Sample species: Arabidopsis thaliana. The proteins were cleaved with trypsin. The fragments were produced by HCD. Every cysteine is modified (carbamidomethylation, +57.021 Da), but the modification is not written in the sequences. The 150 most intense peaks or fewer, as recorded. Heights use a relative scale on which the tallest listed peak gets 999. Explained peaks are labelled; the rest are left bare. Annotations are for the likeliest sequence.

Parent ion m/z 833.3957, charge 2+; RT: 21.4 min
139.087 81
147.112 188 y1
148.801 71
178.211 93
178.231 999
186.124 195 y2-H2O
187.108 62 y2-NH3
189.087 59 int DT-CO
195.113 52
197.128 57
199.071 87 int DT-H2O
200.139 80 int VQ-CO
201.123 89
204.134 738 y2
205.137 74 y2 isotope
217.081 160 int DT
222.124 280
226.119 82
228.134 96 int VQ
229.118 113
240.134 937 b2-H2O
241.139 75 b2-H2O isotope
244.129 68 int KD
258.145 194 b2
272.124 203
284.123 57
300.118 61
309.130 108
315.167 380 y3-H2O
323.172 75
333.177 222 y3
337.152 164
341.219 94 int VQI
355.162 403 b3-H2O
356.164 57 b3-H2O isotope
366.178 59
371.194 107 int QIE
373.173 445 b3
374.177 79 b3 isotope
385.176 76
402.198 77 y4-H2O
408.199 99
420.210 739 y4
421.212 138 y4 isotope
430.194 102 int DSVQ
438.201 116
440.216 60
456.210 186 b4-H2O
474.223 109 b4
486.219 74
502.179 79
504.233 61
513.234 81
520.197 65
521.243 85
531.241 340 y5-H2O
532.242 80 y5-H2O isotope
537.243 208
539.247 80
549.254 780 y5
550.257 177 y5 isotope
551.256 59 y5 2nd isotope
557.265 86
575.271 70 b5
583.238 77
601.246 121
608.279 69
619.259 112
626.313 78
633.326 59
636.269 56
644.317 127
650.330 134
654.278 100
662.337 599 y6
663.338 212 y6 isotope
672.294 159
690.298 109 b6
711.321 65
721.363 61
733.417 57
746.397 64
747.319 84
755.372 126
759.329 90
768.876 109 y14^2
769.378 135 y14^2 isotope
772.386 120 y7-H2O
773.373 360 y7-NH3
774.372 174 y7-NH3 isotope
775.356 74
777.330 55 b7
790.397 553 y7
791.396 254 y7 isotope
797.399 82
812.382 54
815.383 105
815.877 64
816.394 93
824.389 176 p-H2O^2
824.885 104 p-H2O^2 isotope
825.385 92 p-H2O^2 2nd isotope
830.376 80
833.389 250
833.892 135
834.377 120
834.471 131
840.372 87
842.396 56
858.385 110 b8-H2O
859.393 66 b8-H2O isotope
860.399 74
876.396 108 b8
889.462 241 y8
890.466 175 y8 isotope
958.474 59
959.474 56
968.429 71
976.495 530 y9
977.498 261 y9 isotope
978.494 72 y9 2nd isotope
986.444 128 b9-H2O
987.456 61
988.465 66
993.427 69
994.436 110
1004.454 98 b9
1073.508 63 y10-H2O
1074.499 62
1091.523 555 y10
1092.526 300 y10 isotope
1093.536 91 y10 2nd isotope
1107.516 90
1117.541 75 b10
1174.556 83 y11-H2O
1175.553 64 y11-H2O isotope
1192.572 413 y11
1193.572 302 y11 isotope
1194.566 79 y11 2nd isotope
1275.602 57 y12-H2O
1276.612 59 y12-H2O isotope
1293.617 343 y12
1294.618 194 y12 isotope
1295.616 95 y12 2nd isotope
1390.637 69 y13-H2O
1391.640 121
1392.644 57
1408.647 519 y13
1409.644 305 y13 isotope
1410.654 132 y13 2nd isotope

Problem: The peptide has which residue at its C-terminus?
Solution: Lysine, K.

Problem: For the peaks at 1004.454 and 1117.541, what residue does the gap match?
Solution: The difference is 113.087, which corresponds to leucine or isoleucine (L/I), residue mass 113.084.

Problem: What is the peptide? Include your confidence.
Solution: {"EKDTTDSVQIESEGK": "almost certain, 99%"}

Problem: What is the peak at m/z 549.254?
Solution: Peak m/z 549.254 -> y5: the last 5 residues (ESEGK), charge 1+.

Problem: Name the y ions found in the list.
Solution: y1, y2, y3, y4, y5, y6, y7, y8, y9, y10, y11, y12, y13 and y14.

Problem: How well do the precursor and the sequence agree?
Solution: By calculation the m/z is 833.3943, which means an error of +1.7 ppm.